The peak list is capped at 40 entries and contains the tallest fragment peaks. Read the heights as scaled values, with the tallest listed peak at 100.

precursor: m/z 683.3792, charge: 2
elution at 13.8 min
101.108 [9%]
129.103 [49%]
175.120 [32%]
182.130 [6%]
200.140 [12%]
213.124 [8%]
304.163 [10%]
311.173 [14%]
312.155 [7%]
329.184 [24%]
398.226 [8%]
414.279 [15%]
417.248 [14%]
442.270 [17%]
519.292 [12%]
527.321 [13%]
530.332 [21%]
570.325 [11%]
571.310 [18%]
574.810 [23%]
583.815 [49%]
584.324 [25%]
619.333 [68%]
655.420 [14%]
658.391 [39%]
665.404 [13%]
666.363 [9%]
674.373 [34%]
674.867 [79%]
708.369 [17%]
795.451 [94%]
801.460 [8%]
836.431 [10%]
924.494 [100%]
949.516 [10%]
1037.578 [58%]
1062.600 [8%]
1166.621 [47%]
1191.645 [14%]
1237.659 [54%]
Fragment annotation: 175.120 y1; 304.163 y2; 417.248 y3; 530.332 y4; 658.391 y5; 795.451 y6; 398.226 y6^2+; 924.494 y7; 1037.578 y8; 519.292 y8^2+; 1166.621 y9; 583.815 y9^2+; 1237.659 y10; 619.333 y10^2+; 200.140 b2; 329.184 b3; 442.270 b4; 571.310 b5; 708.369 b6; 836.431 b7; 949.516 b8; 1062.600 b9; 1191.645 b10; 574.810 y9-H2O^2+; 182.130 b2-H2O; 311.173 b3-H2O; 312.155 b3-NH3; 101.108 a1; 674.373 precursor-H2O^2+; 674.867 precursor-NH3^2+
Call: KAEIEHQLLER
ID confidence: tentative
Competing matches: KAELEHQLLER [tentative]
Leucine and isoleucine cannot be told apart here.

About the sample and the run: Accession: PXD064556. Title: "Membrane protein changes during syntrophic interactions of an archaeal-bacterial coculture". The study's record names Nitratidesulfovibrio vulgaris str. Hildenborough and Methanococcus maripaludis S2. Sample details: material: whole cells; medium: CCMA medium, anaerobic, 37 °C; time: stationary phase. Peptides were produced with trypsin as the protease. Acquisition: HCD on Orbitrap Exploris 480.